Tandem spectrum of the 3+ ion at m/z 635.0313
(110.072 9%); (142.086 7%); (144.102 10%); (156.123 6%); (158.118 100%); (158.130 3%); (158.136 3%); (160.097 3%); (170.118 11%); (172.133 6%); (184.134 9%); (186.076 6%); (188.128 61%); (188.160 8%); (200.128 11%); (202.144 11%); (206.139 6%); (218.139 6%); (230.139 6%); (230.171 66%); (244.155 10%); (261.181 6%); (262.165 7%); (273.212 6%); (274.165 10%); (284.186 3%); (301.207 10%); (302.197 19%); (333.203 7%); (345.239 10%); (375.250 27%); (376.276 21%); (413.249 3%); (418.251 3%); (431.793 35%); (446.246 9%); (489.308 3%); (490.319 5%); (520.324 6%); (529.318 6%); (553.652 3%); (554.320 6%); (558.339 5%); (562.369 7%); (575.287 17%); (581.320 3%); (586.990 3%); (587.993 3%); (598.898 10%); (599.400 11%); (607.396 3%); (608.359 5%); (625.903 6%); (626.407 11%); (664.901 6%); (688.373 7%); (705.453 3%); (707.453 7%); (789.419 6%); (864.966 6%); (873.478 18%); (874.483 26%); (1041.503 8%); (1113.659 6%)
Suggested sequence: [TMT6plex]-SEEITHDK[TMT6plex]EK[TMT6plex] (confidence 99%)
Modified residues: a TMT 6/10/11-plex tag on the N-terminus, a TMT 6/10/11-plex tag on K8 and a TMT 6/10/11-plex tag on K10
Theoretical neutral mass: 1902.0667 Da
Precursor mass error: +2.8 ppm
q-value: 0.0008
From protein: E3 ubiquitin-protein ligase UBR1 (Ubr1, O70481)
Protein positions: 1010-1019
Organism: Mus musculus
Precursor neutral mass: 1902.072 Da
Residues the ladder does not order: S1-E2, K8-E9
Fragment assignments:
(110.072 9%) = imm H; (142.086 7%) = unassigned; (144.102 10%) = unassigned; (156.123 6%) = unassigned; (158.118 100%) = unassigned; (158.130 3%) = unassigned; (158.136 3%) = unassigned; (160.097 3%) = unassigned; (170.118 11%) = unassigned; (172.133 6%) = unassigned; (184.134 9%) = unassigned; (186.076 6%) = unassigned; (188.128 61%) = unassigned; (188.160 8%) = unassigned; (200.128 11%) = unassigned; (202.144 11%) = unassigned; (206.139 6%) = unassigned; (218.139 6%) = unassigned; (230.139 6%) = unassigned; (230.171 66%) = intact tag; (244.155 10%) = y2-H2O++; (261.181 6%) = unassigned; (262.165 7%) = unassigned; (273.212 6%) = unassigned; (274.165 10%) = unassigned; (284.186 3%) = unassigned; (301.207 10%) = unassigned; (302.197 19%) = unassigned; (333.203 7%) = unassigned; (345.239 10%) = unassigned; (375.250 27%) = unassigned; (376.276 21%) = y1+; (413.249 3%) = unassigned; (418.251 3%) = a2+; (431.793 35%) = y3++; (446.246 9%) = b2+; (489.308 3%) = y4++; (490.319 5%) = unassigned; (520.324 6%) = unassigned; (529.318 6%) = unassigned; (553.652 3%) = unassigned; (554.320 6%) = unassigned; (558.339 5%) = unassigned; (562.369 7%) = unassigned; (575.287 17%) = b3+; (581.320 3%) = unassigned; (586.990 3%) = unassigned; (587.993 3%) = unassigned; (598.898 10%) = unassigned; (599.400 11%) = unassigned; (607.396 3%) = unassigned; (608.359 5%) = y6++; (625.903 6%) = unassigned; (626.407 11%) = unassigned; (664.901 6%) = y7++; (688.373 7%) = b4+; (705.453 3%) = unassigned; (707.453 7%) = unassigned; (789.419 6%) = b5+; (864.966 6%) = unassigned; (873.478 18%) = unassigned; (874.483 26%) = unassigned; (1041.503 8%) = b7+; (1113.659 6%) = unassigned

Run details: In terms of species, the sample is from Mus musculus. The sample: strain: C57BL/6 background; material: tibialis anterior muscle; health: mixed: healthy and Duchenne muscular dystrophy models; time: 16 weeks of age; multiplexed genotypes: wild type, mdx, mdx52 (3 mice each); fraction: IEF fraction 70. The protease used was trypsin. Acquisition details: instrument Q Exactive, fragmentation HCD.